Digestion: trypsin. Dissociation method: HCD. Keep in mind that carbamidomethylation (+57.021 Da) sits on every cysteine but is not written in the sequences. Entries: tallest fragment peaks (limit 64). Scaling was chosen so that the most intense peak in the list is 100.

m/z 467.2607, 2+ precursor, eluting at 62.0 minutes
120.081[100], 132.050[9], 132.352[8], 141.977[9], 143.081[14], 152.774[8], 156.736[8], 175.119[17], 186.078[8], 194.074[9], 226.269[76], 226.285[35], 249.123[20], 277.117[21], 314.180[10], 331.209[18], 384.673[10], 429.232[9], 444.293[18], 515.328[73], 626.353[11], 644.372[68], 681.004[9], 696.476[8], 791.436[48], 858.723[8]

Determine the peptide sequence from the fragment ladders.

Neutral precursor mass: 932.507 Da, from m/z 467.2607 at charge 2+.

We read the y series from the C-terminus, starting from water plus a proton (19.018):
y1 175.119: +156.101 = R
y? 331.209: +156.090 = a gap consistent with R, or G + V
y? 444.293: +113.084 = L/I
y? 515.328: +71.035 = A
y? 644.372: +129.044 = E
y? 791.436: +147.064 = F
From the final y ion to the whole peptide (MH+): 142.08 = a mass that would fit A + A

These steps get as far as {142.08}FEAL{156.090}R, leaving the gaps open. Mass does not tell L from I, so L stands for either.

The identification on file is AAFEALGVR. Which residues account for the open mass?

142.08 = AA (calculated 142.074)
156.090 = GV (calculated 156.090)
Whole peptide: calculated 932.508 Da, measured 932.507.

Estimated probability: 99%
Fragment annotation:
- imm(F), 120.081
- b2, 143.081
- y1, 175.119
- internal-FE-CO, 249.123
- internal-FE, 277.117
- y3-NH3, 314.180
- y3, 331.209
- y4, 444.293
- y5, 515.328
- y6, 644.372
- y7, 791.436